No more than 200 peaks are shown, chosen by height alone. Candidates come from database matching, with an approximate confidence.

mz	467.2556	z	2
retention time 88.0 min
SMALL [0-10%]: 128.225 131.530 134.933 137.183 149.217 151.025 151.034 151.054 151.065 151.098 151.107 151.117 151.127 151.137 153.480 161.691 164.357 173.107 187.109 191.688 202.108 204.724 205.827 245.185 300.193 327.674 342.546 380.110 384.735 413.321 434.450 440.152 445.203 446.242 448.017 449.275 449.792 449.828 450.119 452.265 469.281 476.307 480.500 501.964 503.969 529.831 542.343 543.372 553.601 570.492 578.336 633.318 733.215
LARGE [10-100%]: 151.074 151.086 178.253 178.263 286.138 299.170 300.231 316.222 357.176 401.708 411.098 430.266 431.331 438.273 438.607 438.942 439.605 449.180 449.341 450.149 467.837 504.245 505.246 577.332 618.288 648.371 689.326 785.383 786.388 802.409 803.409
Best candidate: DGLAFNALI, confident, 99%
Modifications: none
Molecular formula: C43H68N10O13
Precursor error: -0.1 ppm
Bond coverage: 6 of 8
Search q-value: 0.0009
Neutral mass: 932.497 Da
Residues the ladder does not order: D1-L3
Labelled peaks:
y2	245.185
b3	286.138
internal NAL	299.170
y3	316.222
b4	357.176
y4	430.266
internal LAFN	446.242
b5	504.245
b5 iso1	505.246
y5	577.332
y5 iso1	578.336
b6	618.288
y6	648.371
b7	689.326
b8-NH3	785.383
b8-NH3 iso1	786.388
b8	802.409
b8 iso1	803.409

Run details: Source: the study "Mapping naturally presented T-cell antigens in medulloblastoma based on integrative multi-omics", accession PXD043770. This sample is of Homo sapiens origin. Experimental condition: material: brain tumor tissue; clinical group: medulloblastoma; extract: HLA class I immunoprecipitation (W6/32). A protease was not used on the sample before the peptides were measured. Mass spectrometer Orbitrap Fusion Lumos, fragmentation CID.